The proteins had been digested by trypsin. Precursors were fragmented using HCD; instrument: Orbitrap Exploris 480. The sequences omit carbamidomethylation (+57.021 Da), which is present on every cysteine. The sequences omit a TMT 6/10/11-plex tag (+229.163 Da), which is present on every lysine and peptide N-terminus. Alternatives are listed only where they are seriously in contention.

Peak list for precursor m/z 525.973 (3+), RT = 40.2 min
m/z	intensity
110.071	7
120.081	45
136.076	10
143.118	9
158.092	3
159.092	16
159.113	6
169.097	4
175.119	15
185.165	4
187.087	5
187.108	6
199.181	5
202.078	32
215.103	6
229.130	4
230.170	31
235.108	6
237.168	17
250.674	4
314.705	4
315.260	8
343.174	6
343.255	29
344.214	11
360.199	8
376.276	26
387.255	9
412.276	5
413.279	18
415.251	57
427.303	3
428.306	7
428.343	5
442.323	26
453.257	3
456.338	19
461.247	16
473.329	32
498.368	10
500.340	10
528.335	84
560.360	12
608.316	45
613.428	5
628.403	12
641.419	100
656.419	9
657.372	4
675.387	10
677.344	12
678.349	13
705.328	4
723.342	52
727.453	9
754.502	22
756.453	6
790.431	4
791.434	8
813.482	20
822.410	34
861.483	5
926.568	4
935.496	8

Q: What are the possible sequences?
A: NAILIVDFTNAR
Confidence: 99%

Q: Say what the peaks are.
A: 120.081: immonium F | 158.092: y1-17 | 175.119: y1 | 187.108: internal-VD-28 | 215.103: internal-VD | 229.130: y2-17 | 230.170: cleaved tag | 343.174: y3-17 | 344.214: b1 | 360.199: y3 | 387.255: a2 | 415.251: b2 | 461.247: y4 | 500.340: a3 | 528.335: b3 | 608.316: y5 | 613.428: a4 | 641.419: b4 | 705.328: y6-18 | 723.342: y6 | 754.502: b5 | 822.410: y7 | 935.496: y8
Probably mixed in: LVWQGIGSGISVDSPK/4 at m/z 526.06, with 376.276: y1 | 442.323: b2 | 473.329: y2 | 560.360: y3 | 628.403: b3 | 675.387: y4 | 813.482: b5 | 861.483: y6 | 926.568: b6